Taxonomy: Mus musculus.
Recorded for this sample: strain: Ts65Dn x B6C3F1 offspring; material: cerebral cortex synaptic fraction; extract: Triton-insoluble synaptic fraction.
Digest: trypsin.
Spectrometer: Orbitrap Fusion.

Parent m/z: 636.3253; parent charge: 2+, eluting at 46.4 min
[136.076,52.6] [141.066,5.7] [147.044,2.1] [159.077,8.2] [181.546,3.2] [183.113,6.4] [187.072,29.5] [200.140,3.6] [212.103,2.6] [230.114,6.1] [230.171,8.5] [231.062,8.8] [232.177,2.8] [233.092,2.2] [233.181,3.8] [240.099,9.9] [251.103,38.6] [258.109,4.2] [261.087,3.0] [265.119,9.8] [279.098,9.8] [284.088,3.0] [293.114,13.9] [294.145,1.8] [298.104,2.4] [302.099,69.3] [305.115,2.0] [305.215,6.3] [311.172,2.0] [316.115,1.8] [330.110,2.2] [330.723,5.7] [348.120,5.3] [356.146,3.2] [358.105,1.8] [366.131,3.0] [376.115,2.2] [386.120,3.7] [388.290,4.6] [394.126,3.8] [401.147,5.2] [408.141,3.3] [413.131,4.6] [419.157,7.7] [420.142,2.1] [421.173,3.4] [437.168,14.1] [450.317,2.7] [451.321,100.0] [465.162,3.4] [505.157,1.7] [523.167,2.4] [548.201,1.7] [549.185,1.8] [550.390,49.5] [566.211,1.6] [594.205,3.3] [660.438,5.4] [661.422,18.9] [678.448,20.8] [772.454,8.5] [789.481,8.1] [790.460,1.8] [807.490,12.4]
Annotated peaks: [(451.321, "y_1 +K[TMTpro]"), (550.390, "y_2 +V"), (678.448, "y_3 +Q"), (807.490, "y_4 +E"), (187.072, "b_2 +AD"), (302.099, "b_3 +D"), (465.162, "b_4 +Y"), (594.205, "b_5 +E"), (660.438, "y_3-H2O"), (661.422, "y_3-NH3"), (789.481, "y_4-H2O"), (790.460, "y_4-NH3"), (284.088, "b_3-H2O"), (159.077, "a_2"), (437.168, "a_4"), (566.211, "a_5"), (230.114, "internal-EQ-CO"), (231.062, "internal-DD"), (240.099, "internal-EQ-H2O"), (251.103, "internal-DY-CO"), (258.109, "internal-EQ"), (265.119, "internal-YE-CO"), (279.098, "internal-DY"), (293.114, "internal-YE"), (394.126, "internal-DDY"), (408.141, "internal-DYE"), (421.173, "internal-YEQ"), (523.167, "internal-DDYE"), (136.076, "imm(Y)"), (305.215, "whole tag")]
Proposed peptides: {"ADDYEQVK[TMTpro]": "very strong"}
Modifications: a TMTpro tag on K8
Elemental formula: C49[13C]7H87N11[15N]2O20
Precursor mass error: -0.4 ppm
Matched intensity: 81%
Bonds covered: 6 of 7
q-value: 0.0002
Species: Mus musculus
Order not shown by the fragments: A1-D2